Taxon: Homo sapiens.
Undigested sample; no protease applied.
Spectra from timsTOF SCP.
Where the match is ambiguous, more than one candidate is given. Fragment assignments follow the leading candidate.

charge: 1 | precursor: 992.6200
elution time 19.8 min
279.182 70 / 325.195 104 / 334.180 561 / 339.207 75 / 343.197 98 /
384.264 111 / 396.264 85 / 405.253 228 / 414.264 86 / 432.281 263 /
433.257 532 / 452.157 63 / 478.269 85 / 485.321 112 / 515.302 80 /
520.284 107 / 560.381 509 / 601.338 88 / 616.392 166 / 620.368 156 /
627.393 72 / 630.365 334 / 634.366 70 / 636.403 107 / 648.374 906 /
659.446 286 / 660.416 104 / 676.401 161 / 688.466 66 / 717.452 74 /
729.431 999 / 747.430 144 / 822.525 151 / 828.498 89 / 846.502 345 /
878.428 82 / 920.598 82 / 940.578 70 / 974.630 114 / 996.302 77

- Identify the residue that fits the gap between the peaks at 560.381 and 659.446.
  Difference 99.065, in line with valine (V) (residue mass 99.068).

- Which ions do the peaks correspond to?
  729.431 -> b7-18 | 648.374 -> b6 | 334.180 -> b3 | 433.257 -> b4 | 560.381 -> y5 | 846.502 -> b8 | 630.365 -> b6-18 | 659.446 -> y6 | 432.281 -> y4 | 405.253 -> a4 | 822.525 -> y7 | 747.430 -> b7 | 974.630 -> prec-18 | 828.498 -> b8-18 | 414.264 -> y4-18 | 478.269 -> internal YVKS

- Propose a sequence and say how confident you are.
  GIYVKSVVK, confident

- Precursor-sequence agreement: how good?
  Calculation gives m/z 992.6139, hence an error of +6.2 ppm.

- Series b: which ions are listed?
  b3, b4, b6, b7 and b8.